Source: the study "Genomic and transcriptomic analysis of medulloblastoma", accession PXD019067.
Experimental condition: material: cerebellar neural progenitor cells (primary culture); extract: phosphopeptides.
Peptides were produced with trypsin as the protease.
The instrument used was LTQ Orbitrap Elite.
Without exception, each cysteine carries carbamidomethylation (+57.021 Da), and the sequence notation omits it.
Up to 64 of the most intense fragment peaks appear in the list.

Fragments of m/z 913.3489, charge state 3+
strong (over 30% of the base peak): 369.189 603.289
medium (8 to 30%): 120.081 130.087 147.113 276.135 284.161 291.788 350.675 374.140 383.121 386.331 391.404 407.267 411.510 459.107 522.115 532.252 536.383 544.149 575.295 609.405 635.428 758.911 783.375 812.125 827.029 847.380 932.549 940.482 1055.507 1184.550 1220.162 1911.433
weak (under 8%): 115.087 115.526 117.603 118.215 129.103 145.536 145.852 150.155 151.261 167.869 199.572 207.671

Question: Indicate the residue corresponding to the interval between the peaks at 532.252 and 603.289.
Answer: A difference of 71.037 is observed; it matches alanine (A), residue mass 71.037.

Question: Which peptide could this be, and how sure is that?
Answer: RPDYAPM[Oxidation]ES[Phospho]S[Phospho]DEEDEEFQFIK (prob. 99%)

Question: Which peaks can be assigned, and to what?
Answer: 603.289 b_5; 369.189 b_3; 374.140 PM[Oxidation]E internal; 575.295 a_5; 120.081 imm F; 1184.550 y_9; 1055.507 y_8; 276.135 FQ internal; 940.482 y_7; 130.087 y_1-NH3; 532.252 b_4; 847.380 b_7; 350.675 b_6++; 147.113 y_1; 407.267 y_3; 783.375 b_7-CH4SO; 129.103 y_1-H2O